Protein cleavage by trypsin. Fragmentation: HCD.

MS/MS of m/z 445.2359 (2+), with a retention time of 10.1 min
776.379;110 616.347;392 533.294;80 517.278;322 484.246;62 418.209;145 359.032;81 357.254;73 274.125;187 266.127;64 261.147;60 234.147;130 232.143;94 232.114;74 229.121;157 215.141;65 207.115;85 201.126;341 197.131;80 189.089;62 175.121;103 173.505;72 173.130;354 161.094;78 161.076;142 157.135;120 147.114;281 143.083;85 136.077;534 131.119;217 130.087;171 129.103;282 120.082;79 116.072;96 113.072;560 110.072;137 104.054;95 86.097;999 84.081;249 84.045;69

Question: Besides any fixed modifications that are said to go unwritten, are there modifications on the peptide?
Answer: Yes; carbamidomethylation on C2.

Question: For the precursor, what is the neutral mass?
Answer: 888.457 Da, which is the difference m/z − 1.00728 multiplied by 2.

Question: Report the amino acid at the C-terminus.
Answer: The residue is arginine (R).

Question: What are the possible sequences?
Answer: LC[Carbamidomethyl]VVGEGR
Reliability: 99%

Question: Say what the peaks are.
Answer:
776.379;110[y7] 616.347;392[y6] 533.294;80[?] 517.278;322[y5] 484.246;62[?] 418.209;145[y4] 359.032;81[?] 357.254;73[?] 274.125;187[b2] 266.127;64[?] 261.147;60[?] 234.147;130[?] 232.143;94[y2] 232.114;74[?] 229.121;157[?] 215.141;65[?] 207.115;85[?] 201.126;341[?] 197.131;80[?] 189.089;62[?] 175.121;103[y1] 173.505;72[?] 173.130;354[?] 161.094;78[?] 161.076;142[?] 157.135;120[?] 147.114;281[?] 143.083;85[?] 136.077;534[?] 131.119;217[?] 130.087;171[?] 129.103;282[?] 120.082;79[?] 116.072;96[?] 113.072;560[?] 110.072;137[?] 104.054;95[?] 86.097;999[imm(L/I)] 84.081;249[?] 84.045;69[imm(E-H2O)]

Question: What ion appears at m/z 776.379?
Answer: m/z: 776.379 | Ion: y7 | Description: the last 7 residues (CVVGEGR), charge 1+